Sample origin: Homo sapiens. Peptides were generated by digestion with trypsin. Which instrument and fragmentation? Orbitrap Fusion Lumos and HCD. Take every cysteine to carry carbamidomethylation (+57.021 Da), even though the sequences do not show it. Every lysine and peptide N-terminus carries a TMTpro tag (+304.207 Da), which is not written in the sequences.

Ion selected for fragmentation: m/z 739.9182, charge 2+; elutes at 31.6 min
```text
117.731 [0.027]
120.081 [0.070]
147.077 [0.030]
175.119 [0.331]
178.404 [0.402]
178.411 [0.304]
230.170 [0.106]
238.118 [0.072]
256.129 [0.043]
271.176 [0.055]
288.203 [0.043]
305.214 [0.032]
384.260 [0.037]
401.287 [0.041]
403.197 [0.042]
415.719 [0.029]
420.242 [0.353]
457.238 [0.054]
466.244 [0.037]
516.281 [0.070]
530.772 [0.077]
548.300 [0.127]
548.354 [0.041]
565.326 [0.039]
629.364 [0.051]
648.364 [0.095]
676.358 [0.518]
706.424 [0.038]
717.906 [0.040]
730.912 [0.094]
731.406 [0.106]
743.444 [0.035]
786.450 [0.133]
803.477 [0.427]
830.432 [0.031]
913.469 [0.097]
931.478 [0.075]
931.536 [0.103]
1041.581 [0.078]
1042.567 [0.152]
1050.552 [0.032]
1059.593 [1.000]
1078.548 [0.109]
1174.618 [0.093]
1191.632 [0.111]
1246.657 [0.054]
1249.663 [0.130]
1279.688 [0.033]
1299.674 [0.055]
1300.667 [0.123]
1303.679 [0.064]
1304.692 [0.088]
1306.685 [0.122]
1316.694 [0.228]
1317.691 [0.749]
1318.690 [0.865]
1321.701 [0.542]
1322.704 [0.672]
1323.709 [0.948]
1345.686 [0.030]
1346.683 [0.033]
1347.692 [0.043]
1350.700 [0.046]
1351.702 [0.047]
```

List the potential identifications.
DQQPGTFLLR
Assignment confidence: 0.99

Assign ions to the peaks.
  120.081 imm. F
  175.119 y1
  238.118 internal PGT-H2O
  256.129 internal PGT
  271.176 y2-NH3
  288.203 y2
  305.214 cleaved tag
  384.260 y3-NH3
  401.287 y3
  403.197 internal PGTF
  420.242 b1
  516.281 internal PGTFL
  548.300 b2
  548.354 y4
  629.364 internal PGTFLL
  648.364 a3
  676.358 b3
  706.424 y6
  730.912 precursor-H2O²⁺
  731.406 precursor-NH3²⁺
  786.450 y7-NH3
  803.477 y7
  830.432 b5
  913.469 b6-H2O
  931.478 b6
  931.536 y8
  1041.581 y9-H2O
  1042.567 y9-NH3
  1050.552 a7
  1059.593 y9
  1078.548 b7
  1191.632 b8

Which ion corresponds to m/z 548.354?
m/z 548.354 is identified as y4, representing the last 4 residues (FLLR), charge 1+.